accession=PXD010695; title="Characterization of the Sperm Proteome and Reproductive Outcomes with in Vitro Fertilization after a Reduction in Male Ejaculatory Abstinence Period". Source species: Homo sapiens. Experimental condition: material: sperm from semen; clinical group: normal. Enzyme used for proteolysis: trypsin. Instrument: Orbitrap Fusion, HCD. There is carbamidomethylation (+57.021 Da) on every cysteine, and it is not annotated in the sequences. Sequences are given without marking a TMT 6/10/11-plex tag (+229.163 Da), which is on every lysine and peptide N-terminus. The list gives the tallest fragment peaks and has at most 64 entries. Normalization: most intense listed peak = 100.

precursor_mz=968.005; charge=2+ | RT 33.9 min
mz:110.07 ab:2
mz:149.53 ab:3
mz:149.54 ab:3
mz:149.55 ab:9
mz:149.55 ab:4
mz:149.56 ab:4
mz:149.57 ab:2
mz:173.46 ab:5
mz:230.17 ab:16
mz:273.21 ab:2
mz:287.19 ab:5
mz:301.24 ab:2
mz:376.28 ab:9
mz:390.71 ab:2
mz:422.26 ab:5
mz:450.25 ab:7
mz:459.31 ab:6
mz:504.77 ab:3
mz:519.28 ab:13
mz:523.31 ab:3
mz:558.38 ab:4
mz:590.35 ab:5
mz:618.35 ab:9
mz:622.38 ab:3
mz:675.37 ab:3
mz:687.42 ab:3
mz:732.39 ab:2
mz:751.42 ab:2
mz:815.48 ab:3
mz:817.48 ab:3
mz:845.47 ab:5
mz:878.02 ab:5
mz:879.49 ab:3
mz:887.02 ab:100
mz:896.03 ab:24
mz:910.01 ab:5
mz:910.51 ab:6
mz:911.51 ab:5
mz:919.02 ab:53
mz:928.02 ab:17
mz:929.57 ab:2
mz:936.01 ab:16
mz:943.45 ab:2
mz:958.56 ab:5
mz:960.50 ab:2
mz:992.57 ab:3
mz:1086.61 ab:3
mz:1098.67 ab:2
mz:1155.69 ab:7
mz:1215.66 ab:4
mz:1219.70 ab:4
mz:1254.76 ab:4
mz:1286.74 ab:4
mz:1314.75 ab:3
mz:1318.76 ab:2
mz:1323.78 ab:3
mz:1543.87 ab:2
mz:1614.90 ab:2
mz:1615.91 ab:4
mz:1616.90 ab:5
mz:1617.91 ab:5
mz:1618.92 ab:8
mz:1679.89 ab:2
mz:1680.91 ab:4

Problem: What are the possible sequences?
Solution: GYS[+79.9663]VGGLLQEVM[+15.9949]K (prob. 99%)

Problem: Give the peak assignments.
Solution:
230.17  cleaved tag
287.19  b1
376.28  y1
422.26  a2
450.25  b2
459.31  y2-CH4SO
519.28  b3-H3PO4
523.31  y2
558.38  y3-CH4SO
618.35  b4-H3PO4
622.38  y3
675.37  b5-H3PO4
687.42  y4-CH4SO
732.39  b6-H3PO4
751.42  y4
815.48  y5-CH4SO
845.47  b7-H3PO4
879.49  y5
919.02  parent-H3PO4 2+
936.01  parent-CH4SO 2+
943.45  b7
958.56  b8-H3PO4
992.57  y6
1086.61  b9-H3PO4
1098.67  y8-CH4SO
1155.69  y9-CH4SO
1215.66  b10-H3PO4
1219.70  y9
1254.76  y10-CH4SO
1318.76  y10

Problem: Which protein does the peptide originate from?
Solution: A-kinase anchor protein 4 (AKAP4, Q5JQC9), residues 815 to 827.